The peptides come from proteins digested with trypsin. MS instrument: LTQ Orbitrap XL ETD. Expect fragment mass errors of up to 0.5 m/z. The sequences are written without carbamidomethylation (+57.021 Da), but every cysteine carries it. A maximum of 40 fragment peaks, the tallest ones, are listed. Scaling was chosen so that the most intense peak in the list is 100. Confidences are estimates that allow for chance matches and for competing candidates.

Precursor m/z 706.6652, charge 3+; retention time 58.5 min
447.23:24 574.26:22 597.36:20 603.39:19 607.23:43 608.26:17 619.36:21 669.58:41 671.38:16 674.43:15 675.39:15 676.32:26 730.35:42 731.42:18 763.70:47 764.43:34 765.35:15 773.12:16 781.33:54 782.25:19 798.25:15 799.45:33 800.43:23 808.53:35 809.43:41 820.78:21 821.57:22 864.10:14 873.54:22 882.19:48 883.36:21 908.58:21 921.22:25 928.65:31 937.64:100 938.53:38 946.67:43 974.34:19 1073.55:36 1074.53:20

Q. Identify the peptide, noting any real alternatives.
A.
1. ILEFAGVEDVYTSSCGNTR - 0.99

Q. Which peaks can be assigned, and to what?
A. 447.23 y4+; 574.26 b5+; 607.23 y5+; 608.26 y5+ isotope; 669.58 b12++; 676.32 y6-H2O+; 730.35 b7+; 731.42 b7+ isotope; 773.12 y14++; 781.33 y7+; 782.25 y7+ isotope; 808.53 y15++; 882.19 y16++ or y8+; 946.67 y17++; 974.34 b9+; 1073.55 b10+; 1074.53 b10+ isotope

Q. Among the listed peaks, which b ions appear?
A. b5, b7, b9, b10 and b12.

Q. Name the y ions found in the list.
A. y4, y5, y7, y14, y15 and y17.

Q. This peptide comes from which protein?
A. Small ribosomal subunit protein uS5 (C3747_18g54, A0A2V2W4C7), residues 194 to 212 (not unique: other genes encoding it, 2).

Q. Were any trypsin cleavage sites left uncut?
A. None present.